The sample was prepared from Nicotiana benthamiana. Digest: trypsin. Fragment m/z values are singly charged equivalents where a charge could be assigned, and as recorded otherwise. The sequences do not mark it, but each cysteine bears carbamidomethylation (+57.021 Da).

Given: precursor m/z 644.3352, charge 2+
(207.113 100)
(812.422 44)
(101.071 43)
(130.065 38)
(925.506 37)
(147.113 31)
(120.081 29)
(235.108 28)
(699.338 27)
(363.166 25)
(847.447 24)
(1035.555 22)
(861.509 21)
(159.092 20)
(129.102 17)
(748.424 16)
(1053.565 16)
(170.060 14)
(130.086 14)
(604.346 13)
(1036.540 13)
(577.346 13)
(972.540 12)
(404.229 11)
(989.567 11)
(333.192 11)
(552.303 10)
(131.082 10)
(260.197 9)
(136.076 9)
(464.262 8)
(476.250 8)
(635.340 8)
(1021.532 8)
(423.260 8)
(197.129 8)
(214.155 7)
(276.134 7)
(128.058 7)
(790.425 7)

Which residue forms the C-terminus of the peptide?
Lysine, symbol K.

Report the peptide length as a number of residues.
Residues: 10.

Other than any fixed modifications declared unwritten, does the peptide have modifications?
Reportable modification: yes; oxidation on M6.

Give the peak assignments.
a2 = 207.11, y6 = 812.42, imm(Q) = 101.07, y7 = 925.51, y1 = 147.11, imm(F) = 120.08, b2 = 235.11, y5 = 699.34, b3 = 363.17, y8-H2O = 1035.56, y7-CH4SO = 861.51, y1-H2O = 129.10, y6-CH4SO = 748.42, y8 = 1053.57, y1-NH3 = 130.09, y8-NH3 = 1036.54, y8-CH4SO = 989.57, y4 = 552.30, y2 = 260.20, imm(Y) = 136.08, b4 = 476.25, y5-CH4SO = 635.34, y3 = 423.26, FQ internal = 276.13

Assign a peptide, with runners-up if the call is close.
SFQLIM(+15.99)EYIK - 99%

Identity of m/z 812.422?
At m/z 812.422: y6, corresponding to the last 6 residues (IMEYIK), charge 1+.

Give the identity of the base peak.
Peak m/z 207.113 -> a2: the first 2 residues (SF), charge 1+, minus CO.

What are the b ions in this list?
b2, b3 and b4.